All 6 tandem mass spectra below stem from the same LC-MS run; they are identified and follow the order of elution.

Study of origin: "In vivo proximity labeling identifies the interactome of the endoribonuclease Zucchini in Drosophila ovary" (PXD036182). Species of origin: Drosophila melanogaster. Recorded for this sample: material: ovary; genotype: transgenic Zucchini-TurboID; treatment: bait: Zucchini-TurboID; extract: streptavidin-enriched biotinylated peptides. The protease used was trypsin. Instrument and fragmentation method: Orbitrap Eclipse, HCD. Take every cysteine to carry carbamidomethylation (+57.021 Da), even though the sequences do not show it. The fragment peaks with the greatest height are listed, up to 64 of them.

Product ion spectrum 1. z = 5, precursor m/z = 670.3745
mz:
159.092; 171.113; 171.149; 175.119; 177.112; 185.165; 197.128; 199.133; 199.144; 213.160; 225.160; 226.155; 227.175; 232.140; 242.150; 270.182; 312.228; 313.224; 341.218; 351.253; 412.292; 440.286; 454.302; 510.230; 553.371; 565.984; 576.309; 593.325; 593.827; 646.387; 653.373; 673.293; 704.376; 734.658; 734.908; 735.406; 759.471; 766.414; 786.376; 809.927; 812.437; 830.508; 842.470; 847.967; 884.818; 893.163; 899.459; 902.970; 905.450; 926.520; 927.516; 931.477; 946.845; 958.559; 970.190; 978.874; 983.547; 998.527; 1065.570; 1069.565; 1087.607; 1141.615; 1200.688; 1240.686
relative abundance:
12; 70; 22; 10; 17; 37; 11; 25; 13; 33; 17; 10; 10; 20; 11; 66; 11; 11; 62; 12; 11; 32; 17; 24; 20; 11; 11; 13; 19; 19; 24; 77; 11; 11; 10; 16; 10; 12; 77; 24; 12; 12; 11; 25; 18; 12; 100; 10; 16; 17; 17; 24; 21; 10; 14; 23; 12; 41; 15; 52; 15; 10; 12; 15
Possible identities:
1. AVVAVAGQGAAASNHKEALAFAILEQALGAKAATK - fairly high, 90%
Modifications: none | Elemental formula: C148H247N43O45 | Source protein: AT02348p (UQCR-C2, Q9VV75)
Fragment matches: [(171.113, "b2"), (197.128, "y6^3"), (242.150, "internal-AVA"), (270.182, "b3"), (313.224, "a4"), (341.218, "b4"), (412.292, "a5"), (440.286, "b5"), (646.387, "y7"), (735.406, "b9-H2O"), (759.471, "y8"), (830.508, "y9"), (884.818, "y27^3"), (958.559, "y10"), (970.190, "y30^3"), (1065.570, "b23-H2O^2"), (1087.607, "y11"), (1200.688, "y12")]
Apparently also in the isolation window: GLVAVLLYYDGR [z=2] - y1 175.119, y2 232.140, y4 510.230, b6 553.371, y5 673.293, y6 786.376, y7 899.459, y8 998.527, y9 1069.565

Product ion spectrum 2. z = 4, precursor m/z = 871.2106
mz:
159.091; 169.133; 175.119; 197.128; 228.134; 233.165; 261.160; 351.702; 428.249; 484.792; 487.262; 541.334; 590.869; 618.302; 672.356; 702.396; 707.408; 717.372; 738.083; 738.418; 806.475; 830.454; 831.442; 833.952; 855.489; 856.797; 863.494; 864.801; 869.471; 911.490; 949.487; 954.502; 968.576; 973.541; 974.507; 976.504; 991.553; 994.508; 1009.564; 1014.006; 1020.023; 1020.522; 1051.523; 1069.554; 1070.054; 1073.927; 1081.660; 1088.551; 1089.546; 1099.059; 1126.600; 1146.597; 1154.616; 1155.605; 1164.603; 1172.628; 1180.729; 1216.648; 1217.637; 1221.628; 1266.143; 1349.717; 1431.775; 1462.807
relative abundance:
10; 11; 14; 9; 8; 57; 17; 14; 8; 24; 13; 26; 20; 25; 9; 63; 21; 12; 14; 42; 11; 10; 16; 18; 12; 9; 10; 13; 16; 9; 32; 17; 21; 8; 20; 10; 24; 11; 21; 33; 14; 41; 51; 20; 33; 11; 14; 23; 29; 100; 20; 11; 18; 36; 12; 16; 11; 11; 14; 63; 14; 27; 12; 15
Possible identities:
1. EPGKTLVVGAGYIGLECAGFLKGLGYEPTVMVR - high, 99%
Modifications: only the fixed ones | Elemental formula: C158H253N39O45S2 | Source protein: Thioredoxin reductase 1, mitochondrial (Trxr1, P91938)
Fragment matches: [(175.119, "y1"), (228.134, "internal-VGA"), (233.165, "internal-FL-CO"), (261.160, "internal-FL"), (351.702, "y6^2"), (702.396, "y6"), (707.408, "b7-H2O"), (806.475, "b8-H2O"), (831.442, "y7"), (833.952, "y15^2"), (863.494, "b9-H2O"), (869.471, "y16^2"), (949.487, "y17^2"), (991.553, "b11-H2O"), (994.508, "y8"), (1009.564, "b11"), (1014.006, "y18^2"), (1051.523, "y9"), (1099.059, "y20^2"), (1146.597, "y10-H2O"), (1154.616, "b12-H2O"), (1155.605, "y21^2"), (1164.603, "y10"), (1172.628, "b12"), (1221.628, "y11"), (1349.717, "y12"), (1462.807, "y13")]

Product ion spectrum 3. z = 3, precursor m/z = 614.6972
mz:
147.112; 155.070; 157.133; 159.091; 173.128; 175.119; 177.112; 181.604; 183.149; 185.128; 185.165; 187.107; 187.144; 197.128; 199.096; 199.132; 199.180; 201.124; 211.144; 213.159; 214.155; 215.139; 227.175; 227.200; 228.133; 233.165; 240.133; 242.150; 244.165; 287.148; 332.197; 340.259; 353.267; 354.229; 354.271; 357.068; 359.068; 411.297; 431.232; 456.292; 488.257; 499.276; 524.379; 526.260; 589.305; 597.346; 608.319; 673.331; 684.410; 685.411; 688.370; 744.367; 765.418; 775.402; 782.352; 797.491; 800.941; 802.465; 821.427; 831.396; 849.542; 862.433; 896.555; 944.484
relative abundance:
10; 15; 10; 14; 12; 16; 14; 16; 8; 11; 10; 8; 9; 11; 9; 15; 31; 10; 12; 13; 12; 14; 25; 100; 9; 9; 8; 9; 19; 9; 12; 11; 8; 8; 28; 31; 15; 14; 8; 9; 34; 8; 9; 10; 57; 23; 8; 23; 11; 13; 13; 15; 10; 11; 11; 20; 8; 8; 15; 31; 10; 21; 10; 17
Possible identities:
1. LLLLAIETLSSVTGAQGR - high, 99%
Modifications: none | Elemental formula: C81H144N22O26
Fragment matches: [(175.119, "y1"), (199.180, "a2"), (227.175, "b2"), (340.259, "b3"), (411.297, "internal-LLLA"), (431.232, "y4"), (488.257, "y5"), (524.379, "b5"), (589.305, "y6"), (688.370, "y7"), (775.402, "y8"), (849.542, "b8-H2O"), (862.433, "y9")]
Apparently also in the isolation window: KVPPYVLVLSAFTSYR [z=3] - y4 526.260, y5 673.331, b6 684.410, y6 744.367, b7 797.491, y7 831.396, b8 896.555, y8 944.484

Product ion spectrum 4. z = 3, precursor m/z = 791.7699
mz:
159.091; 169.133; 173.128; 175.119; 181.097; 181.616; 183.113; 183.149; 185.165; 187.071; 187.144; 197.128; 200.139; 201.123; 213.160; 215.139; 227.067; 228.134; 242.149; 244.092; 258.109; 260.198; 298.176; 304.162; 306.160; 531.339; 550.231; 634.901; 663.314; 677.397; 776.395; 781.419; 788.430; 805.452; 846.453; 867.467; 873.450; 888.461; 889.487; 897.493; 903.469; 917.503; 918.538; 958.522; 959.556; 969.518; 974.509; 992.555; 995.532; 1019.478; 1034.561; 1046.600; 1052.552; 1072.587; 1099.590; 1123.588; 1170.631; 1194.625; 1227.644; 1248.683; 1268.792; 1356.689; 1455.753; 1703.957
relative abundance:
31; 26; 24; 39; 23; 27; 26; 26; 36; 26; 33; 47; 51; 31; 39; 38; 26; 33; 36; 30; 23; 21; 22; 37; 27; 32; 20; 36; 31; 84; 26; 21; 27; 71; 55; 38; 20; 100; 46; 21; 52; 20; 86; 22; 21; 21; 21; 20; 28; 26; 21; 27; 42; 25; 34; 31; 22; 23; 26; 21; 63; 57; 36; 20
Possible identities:
1. VYGLHYIGPVAGEVIQGFAAALK - fairly high, 90%
Modifications: none | Elemental formula: C113H173N27O29 | Source protein: Thioredoxin reductase 1, mitochondrial (Trxr1, P91938)
Fragment matches: [(228.134, "internal-VAG"), (258.109, "internal-AGE"), (260.198, "y2"), (677.397, "y7"), (788.430, "y8-NH3"), (805.452, "y8"), (846.453, "b7"), (903.469, "b8"), (918.538, "y9"), (1099.590, "b10"), (1170.631, "b11"), (1227.644, "b12"), (1356.689, "b13"), (1455.753, "b14")]

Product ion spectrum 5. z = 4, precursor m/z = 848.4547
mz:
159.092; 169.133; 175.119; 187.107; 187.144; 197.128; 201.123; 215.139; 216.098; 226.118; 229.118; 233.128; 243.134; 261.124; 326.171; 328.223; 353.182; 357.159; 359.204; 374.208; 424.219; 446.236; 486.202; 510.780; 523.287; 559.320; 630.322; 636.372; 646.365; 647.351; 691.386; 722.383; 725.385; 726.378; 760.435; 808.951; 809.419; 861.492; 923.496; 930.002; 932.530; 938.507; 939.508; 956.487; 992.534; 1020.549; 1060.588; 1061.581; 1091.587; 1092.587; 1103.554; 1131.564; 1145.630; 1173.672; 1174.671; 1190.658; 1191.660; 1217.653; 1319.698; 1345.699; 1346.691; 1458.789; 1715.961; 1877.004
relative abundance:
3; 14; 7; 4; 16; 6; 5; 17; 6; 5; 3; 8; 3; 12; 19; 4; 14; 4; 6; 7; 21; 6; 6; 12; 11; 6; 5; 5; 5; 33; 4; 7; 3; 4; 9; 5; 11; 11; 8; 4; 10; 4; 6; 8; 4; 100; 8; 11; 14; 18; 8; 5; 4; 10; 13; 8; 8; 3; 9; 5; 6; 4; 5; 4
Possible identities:
1. TLLENTAITIGRLGYVCPVEVAPYLPEFVR - fairly high, 90%
Modifications: only the fixed ones | Elemental formula: C156H248N38O44S | Source protein: Transportin-1 (Tnpo, Q86PD5)
Fragment matches: [(175.119, "y1"), (187.144, "a2"), (197.128, "b2-H2O"), (201.123, "internal-VE-CO"), (215.139, "b2"), (216.098, "internal-NT"), (229.118, "internal-VE"), (233.128, "internal-PY-CO"), (243.134, "internal-LE"), (261.124, "internal-PY"), (326.171, "internal-PVE"), (328.223, "b3"), (357.159, "internal-VCP"), (374.208, "internal-PYL"), (486.202, "internal-CPVE"), (510.780, "y8^2"), (630.322, "y5-NH3"), (647.351, "y5"), (725.385, "b7-H2O"), (760.435, "y6"), (808.951, "b15^2"), (923.496, "y7"), (938.507, "b17^2"), (939.508, "b9-H2O"), (1020.549, "y8"), (1091.587, "y9"), (1092.587, "y9 iso1"), (1190.658, "y10"), (1191.660, "y10 iso1"), (1217.653, "y21^2"), (1319.698, "y11"), (1715.961, "b16")]

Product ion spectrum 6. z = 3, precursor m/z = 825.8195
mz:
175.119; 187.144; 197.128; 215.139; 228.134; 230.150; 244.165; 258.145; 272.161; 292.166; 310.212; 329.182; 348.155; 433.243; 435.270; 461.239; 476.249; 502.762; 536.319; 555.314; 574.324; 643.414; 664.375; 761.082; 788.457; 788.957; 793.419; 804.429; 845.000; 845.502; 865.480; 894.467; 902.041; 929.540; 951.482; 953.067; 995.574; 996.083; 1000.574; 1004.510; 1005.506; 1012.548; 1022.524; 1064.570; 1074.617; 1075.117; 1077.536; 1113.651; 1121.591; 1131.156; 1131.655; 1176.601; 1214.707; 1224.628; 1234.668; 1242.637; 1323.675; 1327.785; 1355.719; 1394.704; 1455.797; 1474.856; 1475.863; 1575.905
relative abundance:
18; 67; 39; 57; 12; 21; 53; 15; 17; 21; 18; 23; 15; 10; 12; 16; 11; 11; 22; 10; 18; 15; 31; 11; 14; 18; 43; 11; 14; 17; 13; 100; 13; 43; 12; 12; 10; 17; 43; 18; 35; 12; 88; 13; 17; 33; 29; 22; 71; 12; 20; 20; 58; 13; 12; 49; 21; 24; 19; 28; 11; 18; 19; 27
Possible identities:
1. ITLGTSTLLTFITLASAQGKTLPK - high, 99%
Modifications: none | Elemental formula: C113H195N27O34 | Source protein: pH-sensitive chloride channel 2 (CT21430, Q9W4G1)
Fragment matches: [(187.144, "a2"), (197.128, "b2-H2O"), (215.139, "b2"), (244.165, "y2"), (272.161, "internal-TLG"), (310.212, "b3-H2O"), (555.314, "b6-H2O"), (643.414, "y6"), (788.457, "y15^2"), (788.957, "y15^2 iso1"), (845.000, "y16^2"), (845.502, "y16^2 iso1"), (929.540, "y9"), (995.574, "y19^2"), (996.083, "y19^2 iso1"), (1000.574, "y10"), (1074.617, "y21^2"), (1075.117, "y21^2 iso1"), (1113.651, "y11"), (1131.156, "y22^2"), (1131.655, "y22^2 iso1"), (1214.707, "y12"), (1327.785, "y13"), (1474.856, "y14"), (1475.863, "b14"), (1575.905, "y15")]